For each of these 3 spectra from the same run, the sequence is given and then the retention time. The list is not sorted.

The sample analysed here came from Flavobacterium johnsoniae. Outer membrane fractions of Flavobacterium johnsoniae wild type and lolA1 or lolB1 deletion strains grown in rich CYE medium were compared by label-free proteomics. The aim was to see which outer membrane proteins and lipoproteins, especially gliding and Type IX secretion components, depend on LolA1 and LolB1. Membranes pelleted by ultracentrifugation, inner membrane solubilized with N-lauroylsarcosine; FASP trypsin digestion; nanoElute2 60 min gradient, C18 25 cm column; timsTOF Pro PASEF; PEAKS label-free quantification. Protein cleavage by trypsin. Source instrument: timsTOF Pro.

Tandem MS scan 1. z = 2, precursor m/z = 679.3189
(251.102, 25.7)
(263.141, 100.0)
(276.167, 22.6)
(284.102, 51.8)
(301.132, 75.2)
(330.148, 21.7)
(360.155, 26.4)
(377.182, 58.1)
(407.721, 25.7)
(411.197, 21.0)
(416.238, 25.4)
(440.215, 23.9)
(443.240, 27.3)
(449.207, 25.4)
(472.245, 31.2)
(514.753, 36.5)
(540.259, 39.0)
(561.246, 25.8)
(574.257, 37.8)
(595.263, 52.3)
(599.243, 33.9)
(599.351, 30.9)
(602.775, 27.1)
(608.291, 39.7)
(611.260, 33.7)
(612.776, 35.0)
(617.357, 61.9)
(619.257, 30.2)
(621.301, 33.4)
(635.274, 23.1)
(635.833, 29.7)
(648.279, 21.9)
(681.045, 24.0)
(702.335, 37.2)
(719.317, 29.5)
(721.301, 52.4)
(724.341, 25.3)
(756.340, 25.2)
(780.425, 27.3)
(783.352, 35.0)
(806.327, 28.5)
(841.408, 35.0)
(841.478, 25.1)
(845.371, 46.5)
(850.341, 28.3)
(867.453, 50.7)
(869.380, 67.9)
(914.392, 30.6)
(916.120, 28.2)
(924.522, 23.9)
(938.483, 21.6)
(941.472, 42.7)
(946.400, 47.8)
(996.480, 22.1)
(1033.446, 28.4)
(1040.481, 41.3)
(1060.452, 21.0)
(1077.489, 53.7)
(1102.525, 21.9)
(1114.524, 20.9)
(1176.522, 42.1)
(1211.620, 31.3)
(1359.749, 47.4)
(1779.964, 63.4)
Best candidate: NWATTYMINPF, confident
Peaks accounted for:
263.14 → y2
377.18 → y3
621.30 → y5
301.13 → b2
574.26 → b5
360.16 → y3-17
1040.48 → y9-17
284.10 → b2-17
719.32 → b6-18
850.34 → b7-18
1077.49 → b9-18
RT (min): 56.5

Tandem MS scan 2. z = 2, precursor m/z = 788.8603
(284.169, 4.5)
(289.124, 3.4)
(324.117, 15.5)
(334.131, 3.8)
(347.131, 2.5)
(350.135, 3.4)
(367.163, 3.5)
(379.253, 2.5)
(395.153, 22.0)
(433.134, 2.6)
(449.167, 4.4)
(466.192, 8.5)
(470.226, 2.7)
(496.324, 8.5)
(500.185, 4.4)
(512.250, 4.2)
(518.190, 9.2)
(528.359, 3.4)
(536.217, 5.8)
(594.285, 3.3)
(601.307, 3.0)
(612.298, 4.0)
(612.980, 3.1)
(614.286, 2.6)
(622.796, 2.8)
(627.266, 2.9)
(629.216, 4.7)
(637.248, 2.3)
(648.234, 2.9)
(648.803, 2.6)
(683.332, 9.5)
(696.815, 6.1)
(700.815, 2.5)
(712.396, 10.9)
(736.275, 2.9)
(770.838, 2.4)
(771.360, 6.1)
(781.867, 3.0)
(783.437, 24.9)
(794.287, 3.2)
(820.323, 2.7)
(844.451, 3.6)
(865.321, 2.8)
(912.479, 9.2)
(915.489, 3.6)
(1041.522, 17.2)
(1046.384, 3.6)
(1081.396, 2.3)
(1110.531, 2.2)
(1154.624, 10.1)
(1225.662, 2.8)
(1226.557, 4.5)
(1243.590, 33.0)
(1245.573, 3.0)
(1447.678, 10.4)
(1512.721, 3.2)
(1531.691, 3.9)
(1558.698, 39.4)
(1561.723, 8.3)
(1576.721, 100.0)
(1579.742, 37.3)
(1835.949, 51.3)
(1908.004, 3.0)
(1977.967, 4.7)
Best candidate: EGFN(+0.98)SEEASEVIHK, confident
Peaks accounted for:
284.17 → y2
496.32 → y4
712.40 → y6
783.44 → y7
912.48 → y8
1041.52 → y9
1243.59 → y11
1447.68 → y13
449.17 → b4
794.29 → b7
865.32 → b8
1081.40 → b10
1226.56 → y11-17
518.19 → b5-18
1576.72 → precursor
350.14 → internal FN(+0.98)S
RT (min): 27.4

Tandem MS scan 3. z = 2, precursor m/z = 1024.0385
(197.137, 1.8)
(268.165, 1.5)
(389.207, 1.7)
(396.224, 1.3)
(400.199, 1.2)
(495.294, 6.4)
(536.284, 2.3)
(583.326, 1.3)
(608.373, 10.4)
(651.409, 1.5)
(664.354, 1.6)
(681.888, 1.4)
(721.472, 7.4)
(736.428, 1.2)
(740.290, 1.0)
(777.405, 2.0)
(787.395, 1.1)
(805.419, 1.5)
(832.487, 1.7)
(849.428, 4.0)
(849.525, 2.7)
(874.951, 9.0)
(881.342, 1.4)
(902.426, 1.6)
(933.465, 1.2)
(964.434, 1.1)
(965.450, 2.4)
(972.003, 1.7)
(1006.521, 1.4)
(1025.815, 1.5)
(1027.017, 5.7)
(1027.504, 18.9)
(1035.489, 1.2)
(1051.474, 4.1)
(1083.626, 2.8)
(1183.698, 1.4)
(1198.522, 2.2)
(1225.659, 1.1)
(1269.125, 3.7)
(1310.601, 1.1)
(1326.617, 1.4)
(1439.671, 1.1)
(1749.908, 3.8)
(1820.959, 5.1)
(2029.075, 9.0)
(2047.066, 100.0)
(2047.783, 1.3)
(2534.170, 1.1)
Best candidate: LNAPVIIQFSN(+0.98)GGAQFNAGK, confident
Peaks accounted for:
389.21 → y4
536.28 → y5
664.35 → y6
849.43 → y9
964.43 → y10
1051.47 → y11
1326.62 → y13
1439.67 → y14
874.95 → y17^2
396.22 → b4
495.29 → b5
608.37 → b6
721.47 → b7
849.53 → b8
1083.63 → b10
832.49 → b8-17
2047.07 → precursor
268.17 → internal APV
RT (min): 46.0